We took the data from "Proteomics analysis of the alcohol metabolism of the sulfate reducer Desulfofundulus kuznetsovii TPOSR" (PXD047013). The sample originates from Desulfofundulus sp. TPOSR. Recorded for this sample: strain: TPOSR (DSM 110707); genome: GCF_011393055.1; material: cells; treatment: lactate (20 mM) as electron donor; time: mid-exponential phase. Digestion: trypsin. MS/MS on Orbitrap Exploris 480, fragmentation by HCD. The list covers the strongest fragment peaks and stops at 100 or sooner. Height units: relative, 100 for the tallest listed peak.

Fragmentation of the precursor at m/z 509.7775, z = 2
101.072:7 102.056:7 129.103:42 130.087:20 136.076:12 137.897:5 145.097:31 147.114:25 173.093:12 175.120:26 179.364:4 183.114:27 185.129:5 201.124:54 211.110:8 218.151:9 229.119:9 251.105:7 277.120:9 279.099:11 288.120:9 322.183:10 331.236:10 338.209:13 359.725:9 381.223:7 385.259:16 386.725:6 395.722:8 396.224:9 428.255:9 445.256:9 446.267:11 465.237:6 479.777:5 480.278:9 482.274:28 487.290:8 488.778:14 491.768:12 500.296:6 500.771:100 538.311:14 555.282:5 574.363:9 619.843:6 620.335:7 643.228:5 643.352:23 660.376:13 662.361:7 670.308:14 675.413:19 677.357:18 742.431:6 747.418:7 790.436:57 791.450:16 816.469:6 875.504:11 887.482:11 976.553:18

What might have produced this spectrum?
EVDTKDLAK [secure, 99%]

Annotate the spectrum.
102.06 -> a1 | 129.10 -> y1-H2O | 130.09 -> y1-NH3 | 147.11 -> y1 | 185.13 -> internal LA | 201.12 -> a2 | 211.11 -> b2-H2O | 218.15 -> y2 | 229.12 -> b2 | 331.24 -> y3 | 338.21 -> y6^2+ | 395.72 -> y7^2+ | 428.26 -> y4-H2O | 445.26 -> y8^2+ | 446.27 -> y4 | 500.77 -> precursor-H2O^2+ | 555.28 -> b5-H2O | 574.36 -> y5 | 670.31 -> b6-H2O | 675.41 -> y6 | 790.44 -> y7

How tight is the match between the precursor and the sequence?
A theoretical m/z of 509.7744 puts the error at +6.1 ppm.